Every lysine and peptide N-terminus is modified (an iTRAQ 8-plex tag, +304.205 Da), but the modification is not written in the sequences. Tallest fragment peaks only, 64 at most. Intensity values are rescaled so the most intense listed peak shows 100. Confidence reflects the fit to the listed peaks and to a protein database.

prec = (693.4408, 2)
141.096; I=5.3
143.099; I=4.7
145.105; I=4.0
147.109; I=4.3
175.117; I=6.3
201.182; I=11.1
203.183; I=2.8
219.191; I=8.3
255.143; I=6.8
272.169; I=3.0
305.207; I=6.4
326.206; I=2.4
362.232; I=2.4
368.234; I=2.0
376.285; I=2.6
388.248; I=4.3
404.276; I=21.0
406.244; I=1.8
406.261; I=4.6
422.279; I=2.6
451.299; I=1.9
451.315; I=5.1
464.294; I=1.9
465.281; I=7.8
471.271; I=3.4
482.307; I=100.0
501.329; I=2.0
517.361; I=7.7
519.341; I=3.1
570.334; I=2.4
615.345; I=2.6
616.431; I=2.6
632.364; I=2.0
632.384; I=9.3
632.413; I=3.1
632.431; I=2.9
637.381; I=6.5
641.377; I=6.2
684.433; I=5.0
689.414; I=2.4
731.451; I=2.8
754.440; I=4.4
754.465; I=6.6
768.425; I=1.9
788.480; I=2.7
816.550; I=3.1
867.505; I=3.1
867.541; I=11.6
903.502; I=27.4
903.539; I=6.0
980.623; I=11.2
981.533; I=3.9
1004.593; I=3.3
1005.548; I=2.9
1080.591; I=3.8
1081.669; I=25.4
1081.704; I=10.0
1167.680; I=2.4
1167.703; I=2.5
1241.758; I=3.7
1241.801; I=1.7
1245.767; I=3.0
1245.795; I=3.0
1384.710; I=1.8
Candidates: {"TIIIAVGAAPR": "99%"}
Modified residues: only the fixed ones
Calculated monoisotopic mass: 1384.8709 Da
Bonds covered: 8 of 10
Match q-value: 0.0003
From protein: Thioredoxin reductase (TEU_02050, A0A097QRY1)
Species: Thermococcus eurythermalis
Stretches of unproven order: G7-A9
What each peak is: y1 at 175.117; y2-NH3 at 255.143; y2 at 272.169; b1 at 406.261; y5 at 471.271; y10-NH3++ at 482.307; b2-H2O at 501.329; b2 at 519.341; y6 at 570.334; b3 at 632.431; y7 at 641.377; prec-H2O++ at 684.433; y8 at 754.465; b5 at 816.550; y9 at 867.541; y10 at 980.623
Further peaks fit a co-eluting peptide: VIVDGTDMTAMGEK/3 at m/z 692.37, with y1 at 451.315; b3 at 616.431; y3 at 637.381; y4 at 768.425; b5 at 788.480

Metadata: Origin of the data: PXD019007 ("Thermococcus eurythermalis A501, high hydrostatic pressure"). Organism: Thermococcus eurythermalis. Conditions of this sample: strain: A501; material: cells; medium: Thermococcales rich medium; genome: CP008887-CP008888. Peptides were produced with trypsin as the protease. The data come from TripleTOF 5600.